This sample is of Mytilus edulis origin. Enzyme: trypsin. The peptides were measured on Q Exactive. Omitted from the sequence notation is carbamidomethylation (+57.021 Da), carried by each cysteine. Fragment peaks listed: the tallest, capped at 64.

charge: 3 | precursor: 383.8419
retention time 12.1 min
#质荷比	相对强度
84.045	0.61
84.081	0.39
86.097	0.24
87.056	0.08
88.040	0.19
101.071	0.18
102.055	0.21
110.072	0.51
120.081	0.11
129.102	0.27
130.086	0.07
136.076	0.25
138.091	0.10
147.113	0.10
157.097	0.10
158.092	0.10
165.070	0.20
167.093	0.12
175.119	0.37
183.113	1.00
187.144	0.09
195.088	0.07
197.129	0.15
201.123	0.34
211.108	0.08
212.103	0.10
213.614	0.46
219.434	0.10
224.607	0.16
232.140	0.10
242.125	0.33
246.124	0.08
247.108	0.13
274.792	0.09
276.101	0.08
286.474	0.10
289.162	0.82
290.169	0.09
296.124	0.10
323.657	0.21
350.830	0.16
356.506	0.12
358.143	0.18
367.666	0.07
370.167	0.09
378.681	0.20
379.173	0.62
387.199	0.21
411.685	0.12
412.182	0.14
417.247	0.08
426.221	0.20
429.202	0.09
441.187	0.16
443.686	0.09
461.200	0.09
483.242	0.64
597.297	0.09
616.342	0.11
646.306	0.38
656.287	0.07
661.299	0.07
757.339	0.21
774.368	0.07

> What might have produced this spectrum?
{"EVM[Oxidation]QYGHGGR": "99%"}

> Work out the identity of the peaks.
ion	m/z
y(1)	175.119
y(2)	232.140
y(3)	289.162
y(4)	426.221
y(4) 2+	213.614
y(5)	483.242
y(5) 2+	242.125
y(6)	646.306
y(6) 2+	323.657
y(7)	774.368
y(8) 2+	461.200
y(1)-NH3	158.092
y(7)-NH3	757.339
y(7)-NH3 2+	379.173
y(8)-CH4SO 2+	429.202
b(2)-H2O	211.108
b(3)-H2O	358.143
a(1)	102.055
a(2)	201.123
int(GH-CO)	167.093
int(GH)	195.088
int(M[Oxidation]Q)	276.101
imm E-H2O	84.045
imm Q	101.071
imm H	110.072
imm Y	136.076

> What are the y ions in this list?
y1, y2, y3, y4, y5, y6, y7 and y8.

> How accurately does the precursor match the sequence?
Since the calculated m/z is 383.8417, the error works out to +0.5 ppm.